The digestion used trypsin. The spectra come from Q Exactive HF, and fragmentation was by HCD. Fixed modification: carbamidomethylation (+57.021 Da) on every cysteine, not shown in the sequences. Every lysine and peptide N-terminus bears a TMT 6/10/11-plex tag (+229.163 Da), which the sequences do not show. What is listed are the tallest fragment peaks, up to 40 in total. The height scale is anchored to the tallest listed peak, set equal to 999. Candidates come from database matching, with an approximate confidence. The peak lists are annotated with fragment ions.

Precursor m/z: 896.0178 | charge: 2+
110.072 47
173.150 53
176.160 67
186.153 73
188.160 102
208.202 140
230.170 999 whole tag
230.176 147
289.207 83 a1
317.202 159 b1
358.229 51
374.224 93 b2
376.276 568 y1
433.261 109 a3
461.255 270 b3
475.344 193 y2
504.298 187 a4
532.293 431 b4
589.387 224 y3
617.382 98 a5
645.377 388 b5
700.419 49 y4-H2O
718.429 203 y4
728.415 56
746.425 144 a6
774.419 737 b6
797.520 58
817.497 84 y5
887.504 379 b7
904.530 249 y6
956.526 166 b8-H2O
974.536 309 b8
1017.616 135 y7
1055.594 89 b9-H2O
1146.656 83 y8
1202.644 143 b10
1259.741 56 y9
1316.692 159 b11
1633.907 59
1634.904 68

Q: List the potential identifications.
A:
- SGSALELSVENVK: 99%

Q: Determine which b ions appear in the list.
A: b1, b2, b3, b4, b5, b6, b7, b8, b10 and b11.

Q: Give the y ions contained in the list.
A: y1, y2, y3, y4, y5, y6, y7, y8 and y9.

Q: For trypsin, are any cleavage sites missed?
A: There are none.